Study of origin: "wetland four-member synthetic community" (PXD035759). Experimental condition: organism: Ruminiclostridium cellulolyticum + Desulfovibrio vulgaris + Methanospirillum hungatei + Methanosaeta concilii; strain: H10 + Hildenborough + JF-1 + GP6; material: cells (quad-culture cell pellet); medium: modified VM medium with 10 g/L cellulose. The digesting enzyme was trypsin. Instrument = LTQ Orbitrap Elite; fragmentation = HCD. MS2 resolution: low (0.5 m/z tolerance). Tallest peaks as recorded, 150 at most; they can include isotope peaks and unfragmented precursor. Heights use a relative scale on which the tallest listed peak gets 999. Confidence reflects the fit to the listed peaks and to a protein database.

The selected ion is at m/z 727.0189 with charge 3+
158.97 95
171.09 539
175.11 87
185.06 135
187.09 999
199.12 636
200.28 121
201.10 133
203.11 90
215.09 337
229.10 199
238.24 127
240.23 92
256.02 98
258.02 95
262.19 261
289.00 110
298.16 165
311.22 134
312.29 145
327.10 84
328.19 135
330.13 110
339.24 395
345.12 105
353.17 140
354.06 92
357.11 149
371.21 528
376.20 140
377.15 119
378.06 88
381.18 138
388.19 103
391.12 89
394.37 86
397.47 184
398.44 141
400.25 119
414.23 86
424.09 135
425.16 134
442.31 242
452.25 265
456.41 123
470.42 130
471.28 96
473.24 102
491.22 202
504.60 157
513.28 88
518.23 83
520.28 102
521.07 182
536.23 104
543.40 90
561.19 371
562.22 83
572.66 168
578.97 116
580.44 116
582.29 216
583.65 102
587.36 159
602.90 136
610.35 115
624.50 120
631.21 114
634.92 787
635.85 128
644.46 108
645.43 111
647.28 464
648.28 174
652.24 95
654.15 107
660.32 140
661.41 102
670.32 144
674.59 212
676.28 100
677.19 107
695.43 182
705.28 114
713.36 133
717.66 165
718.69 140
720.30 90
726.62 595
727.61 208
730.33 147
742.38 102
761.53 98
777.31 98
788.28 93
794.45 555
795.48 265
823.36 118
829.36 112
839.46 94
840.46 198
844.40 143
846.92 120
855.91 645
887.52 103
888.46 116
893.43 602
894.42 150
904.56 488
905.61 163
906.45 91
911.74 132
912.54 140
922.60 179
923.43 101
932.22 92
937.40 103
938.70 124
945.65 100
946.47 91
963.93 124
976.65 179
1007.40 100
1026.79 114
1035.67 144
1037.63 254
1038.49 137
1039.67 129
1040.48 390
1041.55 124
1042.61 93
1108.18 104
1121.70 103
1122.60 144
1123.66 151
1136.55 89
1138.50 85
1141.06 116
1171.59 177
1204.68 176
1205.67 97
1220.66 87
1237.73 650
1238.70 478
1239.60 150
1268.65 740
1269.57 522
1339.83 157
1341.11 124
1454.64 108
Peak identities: a2+ 171.09 | b2+ 199.12 | y2+ 262.19 | b3+ 312.29 | y3+ 377.15 | b10++ 456.41 | b5+ 470.42 | y4-H2O+ 473.24 | y4+ 491.22 | y11++ 634.92 | y6+ 647.28 | y6+ iso1 648.28 | y12++ 670.32 | y7-NH3+ 777.31 | y7+ 794.45 | b9+ 840.46 | y8+ 893.43 | y8+ iso1 894.42 | y9+ 1040.48 | y9+ iso1 1041.55 | y10+ 1171.59 | y11+ 1268.65 | y11+ iso1 1269.57 | y13+ 1454.64
Candidate peptides: {"VVISAPSADAPMFVM[Oxidation]GVNDDK": "99%"}
Modified residues: oxidation on M15; Calculated mass: 2178.0337 Da; Intensity explained: 27%; Cleavages seen: 14 of 20; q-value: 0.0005; Taxon: Ruminiclostridium cellulolyticum; Measured neutral mass: 2178.035 Da